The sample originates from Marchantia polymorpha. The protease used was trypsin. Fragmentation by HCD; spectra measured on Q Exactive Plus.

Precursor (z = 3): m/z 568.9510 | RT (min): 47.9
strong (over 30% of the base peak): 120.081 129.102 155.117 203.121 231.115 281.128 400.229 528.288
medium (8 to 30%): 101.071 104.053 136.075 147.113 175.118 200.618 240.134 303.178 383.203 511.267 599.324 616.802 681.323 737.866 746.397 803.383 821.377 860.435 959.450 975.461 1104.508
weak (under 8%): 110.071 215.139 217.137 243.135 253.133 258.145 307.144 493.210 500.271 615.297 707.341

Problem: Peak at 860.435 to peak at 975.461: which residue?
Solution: That is a gap of 115.026, so it matches asparagine (N) with deamidation (residue mass 115.027).

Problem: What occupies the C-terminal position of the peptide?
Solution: Residue: arginine (R).

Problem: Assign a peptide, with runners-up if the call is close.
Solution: VMIEKEN[Deamidated]NFAQPGAR
Certainty: good, 95%

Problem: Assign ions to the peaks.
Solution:
ion	m/z
y1	175.12
y3	303.18
y4	400.23
y4^2	200.62
y5	528.29
y6	599.32
y7	746.40
y8	860.44
y9	975.46
y10	1104.51
y11^2	616.80
y12^2	681.32
y13^2	737.87
y14^2	803.38
b2	231.12
b8	959.45
y4-NH3	383.20
a2	203.12
int IE-CO	215.14
int EK-H2O	240.13
int IE	243.14
int EK	258.15
int IEKE	500.27
imm. Q	101.07
imm. M	104.05
imm. F	120.08

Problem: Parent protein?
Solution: Catalase (AXG93_3415s1390, A0A176WER9), residues 485 to 499 (other genes whose proteins hold it: 1).

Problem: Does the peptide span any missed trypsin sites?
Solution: Yes: after K5 (1 in all).

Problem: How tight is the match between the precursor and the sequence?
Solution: The deviation from the calculated m/z of 568.9506 is +0.6 ppm.